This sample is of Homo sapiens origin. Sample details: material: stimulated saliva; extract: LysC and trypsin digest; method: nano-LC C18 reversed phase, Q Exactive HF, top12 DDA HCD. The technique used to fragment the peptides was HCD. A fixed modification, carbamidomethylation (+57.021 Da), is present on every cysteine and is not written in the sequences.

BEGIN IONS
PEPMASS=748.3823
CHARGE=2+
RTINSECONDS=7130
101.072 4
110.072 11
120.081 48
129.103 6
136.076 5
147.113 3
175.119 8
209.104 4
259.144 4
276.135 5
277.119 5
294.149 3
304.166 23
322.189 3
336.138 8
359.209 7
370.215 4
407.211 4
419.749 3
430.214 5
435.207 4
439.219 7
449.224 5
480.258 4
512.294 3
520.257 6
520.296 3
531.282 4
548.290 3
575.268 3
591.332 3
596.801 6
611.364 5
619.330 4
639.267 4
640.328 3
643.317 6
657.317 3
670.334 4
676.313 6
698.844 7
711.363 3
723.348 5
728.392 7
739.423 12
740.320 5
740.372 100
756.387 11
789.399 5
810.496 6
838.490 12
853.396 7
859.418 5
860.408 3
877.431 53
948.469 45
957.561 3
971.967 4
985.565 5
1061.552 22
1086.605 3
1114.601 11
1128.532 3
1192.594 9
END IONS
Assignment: VGFMLAHPYGFTR [99%]
PTMs: none | Error: +3.9 ppm | Matched intensity: 75%
Labelled peaks:
740.372	y6
877.431	y7
120.081	immonium F
948.469	y8
304.166	b3
1061.552	y9
110.072	immonium H
756.387	b7
1192.594	y10
175.119	y1
336.138	int GFM
728.392	a7
698.844	y12^2
439.219	y7^2
129.103	a2
596.801	y10^2
643.317	y5
136.076	immonium Y
859.418	y7-18
723.348	y6-17
449.224	int GFML
430.214	y7-18^2
531.282	y9^2
480.258	y4
407.211	a4
670.334	y11^2
435.207	b4
619.330	b6
209.104	int AH
322.189	int LAH
591.332	a6
860.408	y7-17
520.296	a5
548.290	b5